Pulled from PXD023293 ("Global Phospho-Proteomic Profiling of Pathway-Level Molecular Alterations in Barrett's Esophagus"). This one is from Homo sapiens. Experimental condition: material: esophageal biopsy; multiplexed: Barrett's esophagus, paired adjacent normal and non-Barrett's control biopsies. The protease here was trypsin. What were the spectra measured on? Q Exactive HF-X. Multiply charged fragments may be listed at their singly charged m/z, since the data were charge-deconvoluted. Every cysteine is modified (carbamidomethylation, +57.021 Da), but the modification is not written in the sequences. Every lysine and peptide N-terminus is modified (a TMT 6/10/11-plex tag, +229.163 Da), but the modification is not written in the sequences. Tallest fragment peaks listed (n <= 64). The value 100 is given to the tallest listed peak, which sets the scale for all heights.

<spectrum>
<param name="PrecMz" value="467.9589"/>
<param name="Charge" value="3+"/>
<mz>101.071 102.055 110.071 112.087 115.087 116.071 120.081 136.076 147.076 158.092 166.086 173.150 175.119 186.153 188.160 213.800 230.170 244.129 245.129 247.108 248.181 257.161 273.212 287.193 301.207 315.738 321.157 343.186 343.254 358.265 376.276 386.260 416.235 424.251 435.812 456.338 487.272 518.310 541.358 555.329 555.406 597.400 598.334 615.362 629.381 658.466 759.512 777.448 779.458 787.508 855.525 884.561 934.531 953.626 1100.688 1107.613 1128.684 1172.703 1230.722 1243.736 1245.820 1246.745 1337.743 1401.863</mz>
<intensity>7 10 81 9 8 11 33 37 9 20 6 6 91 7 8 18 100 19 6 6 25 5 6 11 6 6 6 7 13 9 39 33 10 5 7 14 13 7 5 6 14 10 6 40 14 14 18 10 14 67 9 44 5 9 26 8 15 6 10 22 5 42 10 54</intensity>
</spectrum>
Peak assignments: 175.119 y1, 518.310 y4, 615.362 y5, 301.207 b1, 658.466 b2, 787.508 b3, 884.561 b4, 1128.684 b6, 158.092 y1-NH3, 257.161 y2-NH3, 598.334 y5-NH3, 273.212 a1, 759.512 a3, 1100.688 a6, 1401.863 precursor, 102.055 Imm-E, 112.087 Imm-R-NH3, 120.081 Imm-F, 230.170 tag ion
Match: AKEPPFVR, 99%
Mods: only the fixed ones | Formula: C60[13C]8H110N14[15N]2O15 | Theoretical neutral mass: 1400.8546 Da | Precursor mass error: +0.2 ppm | Explained intensity: 48% | Bond coverage: 6 of 7 | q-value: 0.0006 | From protein: Zinc finger CCCH domain-containing protein 4 (ZC3H4, Q9UPT8) | Protein positions: 1185-1192